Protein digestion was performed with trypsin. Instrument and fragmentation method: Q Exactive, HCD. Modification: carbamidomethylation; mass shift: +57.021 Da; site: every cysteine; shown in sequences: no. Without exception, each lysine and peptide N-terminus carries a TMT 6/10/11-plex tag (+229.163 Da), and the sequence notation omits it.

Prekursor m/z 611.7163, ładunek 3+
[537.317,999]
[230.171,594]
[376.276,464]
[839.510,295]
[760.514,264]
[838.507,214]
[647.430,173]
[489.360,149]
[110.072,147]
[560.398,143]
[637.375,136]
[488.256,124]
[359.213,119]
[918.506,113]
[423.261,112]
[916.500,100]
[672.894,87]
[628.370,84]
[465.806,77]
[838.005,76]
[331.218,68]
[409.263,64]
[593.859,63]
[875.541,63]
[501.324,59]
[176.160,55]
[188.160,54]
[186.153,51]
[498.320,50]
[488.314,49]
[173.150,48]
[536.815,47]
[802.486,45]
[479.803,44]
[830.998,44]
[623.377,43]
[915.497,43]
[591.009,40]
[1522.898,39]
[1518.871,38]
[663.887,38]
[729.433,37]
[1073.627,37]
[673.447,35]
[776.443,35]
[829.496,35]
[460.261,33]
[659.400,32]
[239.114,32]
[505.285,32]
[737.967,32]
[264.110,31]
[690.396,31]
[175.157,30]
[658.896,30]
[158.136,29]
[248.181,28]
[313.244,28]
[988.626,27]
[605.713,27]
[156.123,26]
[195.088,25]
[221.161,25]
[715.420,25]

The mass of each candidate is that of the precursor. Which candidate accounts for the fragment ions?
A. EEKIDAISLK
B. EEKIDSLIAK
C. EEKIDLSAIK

The answer is C. Matched ions (b and y): 15 for A, 15 for B and 19 for C.

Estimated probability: 0.99
Identified fragments:
y1 376.276
y2 489.360
y3 560.398
y4 647.430
y5 760.514
y6 875.541
y7 988.626
y8²⁺ 673.447
y9²⁺ 737.967
b1 359.213
b2 488.256
b3²⁺ 423.261
b4²⁺ 479.803
b5 1073.627
b5²⁺ 537.317
b6²⁺ 593.859
b7²⁺ 637.375
b8²⁺ 672.894
b9²⁺ 729.433
b7-H2O²⁺ 628.370
b8-H2O²⁺ 663.887
a1 331.218
a2 460.261
precursor-H2O³⁺ 605.713
internal EKID 715.420
tag ion 230.171